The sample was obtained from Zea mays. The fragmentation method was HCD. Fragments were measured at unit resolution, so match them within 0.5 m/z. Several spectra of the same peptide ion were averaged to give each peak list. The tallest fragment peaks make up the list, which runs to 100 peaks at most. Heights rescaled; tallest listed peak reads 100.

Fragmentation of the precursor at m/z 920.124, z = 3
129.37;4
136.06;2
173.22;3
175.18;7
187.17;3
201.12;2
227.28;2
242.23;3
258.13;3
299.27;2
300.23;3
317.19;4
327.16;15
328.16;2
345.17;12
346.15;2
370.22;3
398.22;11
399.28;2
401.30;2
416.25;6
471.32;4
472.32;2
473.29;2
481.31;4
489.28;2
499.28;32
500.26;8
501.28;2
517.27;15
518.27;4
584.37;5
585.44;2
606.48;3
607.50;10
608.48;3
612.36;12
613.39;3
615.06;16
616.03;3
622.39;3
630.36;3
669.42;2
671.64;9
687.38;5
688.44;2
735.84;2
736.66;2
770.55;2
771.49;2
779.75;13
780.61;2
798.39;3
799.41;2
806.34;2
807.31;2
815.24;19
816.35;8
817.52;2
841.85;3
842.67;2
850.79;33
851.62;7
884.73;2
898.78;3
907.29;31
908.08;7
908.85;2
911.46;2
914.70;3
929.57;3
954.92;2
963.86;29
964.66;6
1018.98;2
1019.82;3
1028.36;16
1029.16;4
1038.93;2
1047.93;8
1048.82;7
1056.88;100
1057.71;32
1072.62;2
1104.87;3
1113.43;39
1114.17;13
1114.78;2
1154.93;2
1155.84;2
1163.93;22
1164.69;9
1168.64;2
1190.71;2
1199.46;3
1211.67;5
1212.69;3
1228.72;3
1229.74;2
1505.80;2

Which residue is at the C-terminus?
R, that is, arginine.

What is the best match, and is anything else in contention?
C(cam)GGSATLGELLAASEIPASNHDYLRR (prob. 99%)

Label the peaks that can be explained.
175.18 is y1; 345.17 is b4-17; 607.50 is y4; 608.48 is y4+i; 615.06 is y10^2; 671.64 is y11^2; 779.75 is y13^2; 815.24 is y14^2 or b9-18; 850.79 is y15^2; 907.29 is y16^2; 963.86 is y17^2; 1028.36 is y18^2; 1056.88 is y19^2; 1113.43 is y20^2; 1163.93 is y21^2; 1211.67 is y10-17; 1212.69 is y10-17+i; 1228.72 is y10; 1229.74 is y10+i

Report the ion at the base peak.
m/z 1056.88 is identified as y19^2, representing the last 19 residues (GELLAASEIPASNHDYLRR), charge 2+.

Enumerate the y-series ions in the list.
y1, y4, y10, y11, y13, y15, y16, y17, y18, y19, y20 and y21.